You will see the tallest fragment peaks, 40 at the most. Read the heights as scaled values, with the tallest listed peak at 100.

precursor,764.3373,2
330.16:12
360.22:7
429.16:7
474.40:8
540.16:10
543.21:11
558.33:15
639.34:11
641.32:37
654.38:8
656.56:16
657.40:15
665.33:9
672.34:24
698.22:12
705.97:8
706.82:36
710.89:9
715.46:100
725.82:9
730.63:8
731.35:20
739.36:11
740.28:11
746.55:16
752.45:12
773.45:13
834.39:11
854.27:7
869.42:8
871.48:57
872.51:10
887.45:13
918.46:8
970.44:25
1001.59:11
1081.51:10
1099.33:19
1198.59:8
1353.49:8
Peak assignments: 360.22 (y3); 474.40 (y4); 641.32 (y5); 871.48 (y7); 970.44 (y8); 1099.33 (y9); 1198.59 (y10); 656.56 (y11²⁺); 330.16 (b3); 429.16 (b4); 558.33 (b5); 657.40 (b6); 887.45 (b8); 1353.49 (b12); 543.21 (y5-H3PO4); 672.34 (y6-H3PO4); 773.45 (y7-H3PO4); 854.27 (y7-NH3); 1001.59 (y9-H3PO4); 1081.51 (y9-H2O); 540.16 (b5-H2O); 639.34 (b6-H2O); 869.42 (b8-H2O); 715.46 (p-H3PO4²⁺)
Best match: SEIVEVTES[+79.9663]NGQR (0.99)
Modifications: phosphorylation on S9; Formula: C58H99N18O28P; Cleavages seen: 9 of 12; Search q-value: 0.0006; Observed mass: 1526.660 Da; Order not shown by the fragments: S1-E2, T7-E8, G11-Q12

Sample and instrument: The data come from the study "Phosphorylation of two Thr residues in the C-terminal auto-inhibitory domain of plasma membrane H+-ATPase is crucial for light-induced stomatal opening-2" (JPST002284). The sample was obtained from Arabidopsis thaliana. Conditions of this sample: material: guard cell protoplasts; extract: phosphopeptide enrichment (HAMMOC titania). Digested with trypsin. Run on LTQ Orbitrap. Fragment m/z values are accurate only to about 0.5.